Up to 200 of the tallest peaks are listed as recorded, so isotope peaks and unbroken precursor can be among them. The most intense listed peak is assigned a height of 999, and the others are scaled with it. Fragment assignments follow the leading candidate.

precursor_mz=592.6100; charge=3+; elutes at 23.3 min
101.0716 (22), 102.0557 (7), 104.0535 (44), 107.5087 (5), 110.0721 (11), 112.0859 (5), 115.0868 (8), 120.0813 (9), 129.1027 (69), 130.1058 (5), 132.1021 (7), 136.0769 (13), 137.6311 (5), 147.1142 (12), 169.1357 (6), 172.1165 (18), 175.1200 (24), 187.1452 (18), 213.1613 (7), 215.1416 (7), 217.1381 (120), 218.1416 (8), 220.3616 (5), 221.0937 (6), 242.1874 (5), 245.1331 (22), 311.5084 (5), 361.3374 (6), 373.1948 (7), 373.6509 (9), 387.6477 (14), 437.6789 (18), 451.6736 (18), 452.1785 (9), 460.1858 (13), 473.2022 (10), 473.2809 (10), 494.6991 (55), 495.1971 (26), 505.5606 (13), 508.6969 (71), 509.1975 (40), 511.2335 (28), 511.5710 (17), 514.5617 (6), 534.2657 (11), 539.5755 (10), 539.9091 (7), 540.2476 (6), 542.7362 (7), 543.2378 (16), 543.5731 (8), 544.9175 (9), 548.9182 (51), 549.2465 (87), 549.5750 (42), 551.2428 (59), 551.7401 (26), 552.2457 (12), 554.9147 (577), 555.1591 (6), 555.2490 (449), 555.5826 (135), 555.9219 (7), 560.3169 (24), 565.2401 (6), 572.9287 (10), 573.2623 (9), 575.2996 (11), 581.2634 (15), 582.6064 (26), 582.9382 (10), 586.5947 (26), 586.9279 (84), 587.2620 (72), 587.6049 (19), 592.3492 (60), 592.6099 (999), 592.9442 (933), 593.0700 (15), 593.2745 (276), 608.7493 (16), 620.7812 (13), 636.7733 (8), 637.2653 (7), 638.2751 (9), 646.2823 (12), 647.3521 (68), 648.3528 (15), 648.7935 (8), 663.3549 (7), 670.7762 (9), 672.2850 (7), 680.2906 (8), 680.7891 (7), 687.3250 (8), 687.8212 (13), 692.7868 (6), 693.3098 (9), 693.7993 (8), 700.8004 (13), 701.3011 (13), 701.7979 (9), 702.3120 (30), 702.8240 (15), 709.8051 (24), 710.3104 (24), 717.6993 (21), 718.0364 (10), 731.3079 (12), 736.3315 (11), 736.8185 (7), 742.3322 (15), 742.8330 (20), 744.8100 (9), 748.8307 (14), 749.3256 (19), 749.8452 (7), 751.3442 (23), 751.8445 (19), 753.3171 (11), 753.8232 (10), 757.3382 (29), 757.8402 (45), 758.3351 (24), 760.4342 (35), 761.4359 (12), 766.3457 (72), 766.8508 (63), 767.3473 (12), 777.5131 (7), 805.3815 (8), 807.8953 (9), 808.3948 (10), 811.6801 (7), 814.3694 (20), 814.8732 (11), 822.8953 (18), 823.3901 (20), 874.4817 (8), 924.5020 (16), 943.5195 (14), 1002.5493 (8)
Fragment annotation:
101.0716,imm(Q)
104.0535,imm(M)
112.0859,imm(R-NH3)
132.1021,y1
136.0769,imm(Y)
217.1381,a2
218.1416,a2 13C
245.1331,b2
373.1948,b3
473.2809,y4
511.2335,y13^3
511.5710,y13^3 13C
560.3169,y5
586.5947,prec-H2O^3
586.9279,prec-NH3^3
587.2620,prec-NH3^3 13C
592.6099,prec^3
592.9442,prec^3 13C
593.2745,prec^3 13C2
620.7812,y11^2
647.3521,y6
648.3528,y6 13C
693.3098,y12-H2O^2
693.7993,y12-NH3^2
702.3120,y12^2
757.3382,y13-H2O^2
757.8402,y13-NH3^2
758.3351,y13-NH3^2 13C
760.4342,y7
761.4359,y7 13C
766.3457,y13^2
766.8508,y13^2 13C
767.3473,y13^2 13C2
814.3694,y14-NH3^2
814.8732,y14-NH3^2 13C
822.8953,y14^2
823.3901,y14^2 13C
874.4817,y8
1002.5493,y9
Peptide call: MIQYAEQNLSSGQRI + a calcium ion in place of two protons (+37.947 Da) (site open)
Conf.: 0.90

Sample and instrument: Organism of origin: Acididesulfobacillus acetoxydans. Experimental condition: strain: DSM 29876; material: cells; medium: anoxic basal medium with glycerol and yeast extract; time: mid-exponential phase; treatment: sulfate as electron acceptor (20 mM sulfate). The sample was digested using trypsin. Acquisition details: instrument Orbitrap Exploris 480, fragmentation HCD.